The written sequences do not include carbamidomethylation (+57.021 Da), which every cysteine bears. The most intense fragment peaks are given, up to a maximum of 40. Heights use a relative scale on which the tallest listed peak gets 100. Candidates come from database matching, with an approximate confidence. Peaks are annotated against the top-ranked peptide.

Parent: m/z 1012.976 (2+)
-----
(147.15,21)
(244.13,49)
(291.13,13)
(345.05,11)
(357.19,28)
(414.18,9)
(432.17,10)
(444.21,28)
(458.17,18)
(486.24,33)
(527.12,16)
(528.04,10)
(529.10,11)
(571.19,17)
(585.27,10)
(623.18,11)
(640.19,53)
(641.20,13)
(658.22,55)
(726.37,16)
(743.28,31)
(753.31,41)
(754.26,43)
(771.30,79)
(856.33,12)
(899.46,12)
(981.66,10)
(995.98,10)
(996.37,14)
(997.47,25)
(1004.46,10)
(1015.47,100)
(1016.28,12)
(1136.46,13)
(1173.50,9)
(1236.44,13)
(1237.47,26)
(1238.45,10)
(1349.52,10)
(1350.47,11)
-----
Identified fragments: 147.15 (y(1)) | 244.13 (y(2)) | 1236.44 (y(11)) | 1349.52 (y(12)) | 1237.47 (b(12)) | 899.46 (y(8)-H2O) | 658.22 (b(7)-H2O) | 771.30 (b(8)-H2O) | 432.17 (a(5)) | 1238.45 (b(12) iso1)
Best match: VVGGFDTLTAM(ox)ENVESDPK - fairly high, 85%
Mods: oxidation on M11
Molecular formula: C86H137N21O33S
Source protein: RING-type E3 ubiquitin-protein ligase PPIL2 (Ppil2, Q9D787)
Protein positions: 400-418
Organism: Mus musculus
Neutral mass: 2023.937 Da
Order not shown by the fragments: V1-T7, T9-E12, N13-D17

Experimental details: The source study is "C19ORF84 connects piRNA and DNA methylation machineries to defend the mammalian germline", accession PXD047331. The sample comes from Mus musculus. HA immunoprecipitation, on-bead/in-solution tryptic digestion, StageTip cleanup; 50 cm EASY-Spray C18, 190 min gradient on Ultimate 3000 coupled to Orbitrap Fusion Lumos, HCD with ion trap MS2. The peptides result from digestion with trypsin. MS instrument: Orbitrap Fusion Lumos | fragmentation: HCD. MS2 resolution: low (0.5 m/z tolerance).